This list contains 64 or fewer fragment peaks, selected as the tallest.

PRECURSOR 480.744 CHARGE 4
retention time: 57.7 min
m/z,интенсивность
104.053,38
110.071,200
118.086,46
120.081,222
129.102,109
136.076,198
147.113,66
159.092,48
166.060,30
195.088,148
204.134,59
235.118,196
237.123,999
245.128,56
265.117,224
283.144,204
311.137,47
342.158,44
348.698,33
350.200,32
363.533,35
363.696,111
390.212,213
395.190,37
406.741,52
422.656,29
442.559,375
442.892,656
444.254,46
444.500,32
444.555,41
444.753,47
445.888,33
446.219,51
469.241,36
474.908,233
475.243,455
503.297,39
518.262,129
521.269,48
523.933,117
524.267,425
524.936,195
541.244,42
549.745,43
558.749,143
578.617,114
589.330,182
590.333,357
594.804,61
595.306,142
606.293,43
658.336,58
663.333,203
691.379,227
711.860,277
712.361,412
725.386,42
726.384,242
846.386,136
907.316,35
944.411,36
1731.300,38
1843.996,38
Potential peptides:
1. GHFTEEDKATITSLWGK	99%
Modified residues: none; Molecular formula: C86H130N22O28; Calculated mass: 1918.9425 Da; Matched intensity: 22%; Bonds covered: 10 of 16; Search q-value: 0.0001; Residues the ladder does not order: G1-H2, T4-K8, A9-T10
Annotated peaks:
- y1, 147.11
- y2, 204.13
- y3, 390.21
- y4, 503.30
- y5, 590.33
- y6, 691.38
- b2, 195.09
- b3, 342.16
- b8, 944.41
- b10²⁺, 558.75
- y1-H2O, 129.10
- y8-H2O²⁺, 444.25
- b10-H2O²⁺, 549.75
- b11-H2O²⁺, 606.29
- imm(H), 110.07
- imm(F), 120.08
- imm(W), 159.09
- y8-H2O²⁺+i, 444.75

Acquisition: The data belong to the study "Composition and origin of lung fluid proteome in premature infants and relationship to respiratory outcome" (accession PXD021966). Origin (species): Homo sapiens. Recorded for this sample: material: tracheal aspirate; clinical group: intubated premature infant with lung injury. Proteins were proteolysed with trypsin. Spectra from Q Exactive, fragmentation method HCD.